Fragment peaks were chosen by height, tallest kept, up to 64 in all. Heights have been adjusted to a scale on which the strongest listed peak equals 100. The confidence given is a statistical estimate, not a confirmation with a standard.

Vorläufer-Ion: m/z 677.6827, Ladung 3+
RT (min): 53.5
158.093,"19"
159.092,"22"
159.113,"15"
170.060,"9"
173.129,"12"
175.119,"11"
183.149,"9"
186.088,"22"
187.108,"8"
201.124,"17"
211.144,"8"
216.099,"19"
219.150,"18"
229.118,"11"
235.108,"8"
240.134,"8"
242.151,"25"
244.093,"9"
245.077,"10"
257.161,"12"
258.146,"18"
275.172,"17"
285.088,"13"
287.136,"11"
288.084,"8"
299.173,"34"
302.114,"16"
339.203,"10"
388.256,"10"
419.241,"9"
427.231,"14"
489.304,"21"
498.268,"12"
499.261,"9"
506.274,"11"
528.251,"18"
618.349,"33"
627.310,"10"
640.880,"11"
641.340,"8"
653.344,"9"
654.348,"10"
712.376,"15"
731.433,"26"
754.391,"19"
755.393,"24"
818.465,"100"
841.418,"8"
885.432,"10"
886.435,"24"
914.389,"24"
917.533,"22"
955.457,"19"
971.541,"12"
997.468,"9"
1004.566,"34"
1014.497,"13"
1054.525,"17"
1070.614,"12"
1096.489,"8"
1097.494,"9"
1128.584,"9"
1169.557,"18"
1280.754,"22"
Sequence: NALQSEGDDLAVSLETLQK
ID confidence: 99%
PTMs: none
Elemental formula: C85H143N23O34
Explained intensity: 37%
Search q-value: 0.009
Observed mass: 2030.026 Da
Residues whose order the peaks leave open: N1-A2, S5-A11, Q18-K19
Peak identities: a2 at 158.093, b2 at 186.088, y2-H2O at 257.161, y2-NH3 at 258.146, y2 at 275.172, int. GDD at 288.084, b3 at 299.173, y3 at 388.256, b4 at 427.231, y4 at 489.304, y5 at 618.349, y6 at 731.433, y7 at 818.465, y8 at 917.533, y9-NH3 at 971.541, b11-H2O at 1096.489, b11-H2O isotope at 1097.494

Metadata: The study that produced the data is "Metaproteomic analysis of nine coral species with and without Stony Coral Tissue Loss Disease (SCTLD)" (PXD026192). The sample: organism: Pseudodiploria strigosa; material: coral nubbin (tissue with skeleton). Digestion was done with trypsin. Recorded on Orbitrap Fusion Lumos.